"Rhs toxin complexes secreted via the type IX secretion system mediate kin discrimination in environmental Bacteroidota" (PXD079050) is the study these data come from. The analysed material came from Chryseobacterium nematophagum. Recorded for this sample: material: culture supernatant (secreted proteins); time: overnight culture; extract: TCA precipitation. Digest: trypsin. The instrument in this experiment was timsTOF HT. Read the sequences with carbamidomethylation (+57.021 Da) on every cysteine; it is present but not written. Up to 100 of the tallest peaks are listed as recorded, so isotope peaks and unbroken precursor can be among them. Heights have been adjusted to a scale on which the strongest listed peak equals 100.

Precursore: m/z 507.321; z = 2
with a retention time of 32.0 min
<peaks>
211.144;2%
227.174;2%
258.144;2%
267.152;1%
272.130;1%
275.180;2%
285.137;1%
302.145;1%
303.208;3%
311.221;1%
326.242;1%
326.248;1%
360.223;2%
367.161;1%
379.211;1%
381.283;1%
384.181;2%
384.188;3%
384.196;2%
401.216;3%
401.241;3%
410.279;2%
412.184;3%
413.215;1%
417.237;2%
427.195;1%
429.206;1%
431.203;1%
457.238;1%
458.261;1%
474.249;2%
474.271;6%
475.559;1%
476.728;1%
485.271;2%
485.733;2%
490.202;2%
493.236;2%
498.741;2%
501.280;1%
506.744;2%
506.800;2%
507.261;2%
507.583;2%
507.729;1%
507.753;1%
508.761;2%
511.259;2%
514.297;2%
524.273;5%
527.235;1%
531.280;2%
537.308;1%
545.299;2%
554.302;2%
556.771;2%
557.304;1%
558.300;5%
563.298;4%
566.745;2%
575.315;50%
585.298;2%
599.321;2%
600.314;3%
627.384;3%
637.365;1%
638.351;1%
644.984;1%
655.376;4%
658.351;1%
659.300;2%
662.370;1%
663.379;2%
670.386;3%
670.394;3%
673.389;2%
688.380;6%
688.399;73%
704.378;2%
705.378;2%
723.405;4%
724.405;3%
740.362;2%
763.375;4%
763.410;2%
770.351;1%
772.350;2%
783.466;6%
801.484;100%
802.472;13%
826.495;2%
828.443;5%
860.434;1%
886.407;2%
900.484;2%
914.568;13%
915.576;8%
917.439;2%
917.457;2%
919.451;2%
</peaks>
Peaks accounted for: y3 +GVK (303.208) | y5 +GN (474.271) | y6 +T (575.315) | y7 +I (688.399) | y8 +I (801.484) | y8 2+ (401.241) | y9 +I (914.568) | b3 +VII (326.242) | y5-NH3 (457.238) | y6-H2O (557.304) | y7-H2O (670.386) | y8-H2O (783.466) | internal II (227.174) | y9 iso1 (915.576)
First choice: VIIITGNGVK
Probability correct: 99%
Matched intensity: 59%
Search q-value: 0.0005
Precursor neutral mass: 1012.627 Da
Order not shown by the fragments: G6-N7, G8-K10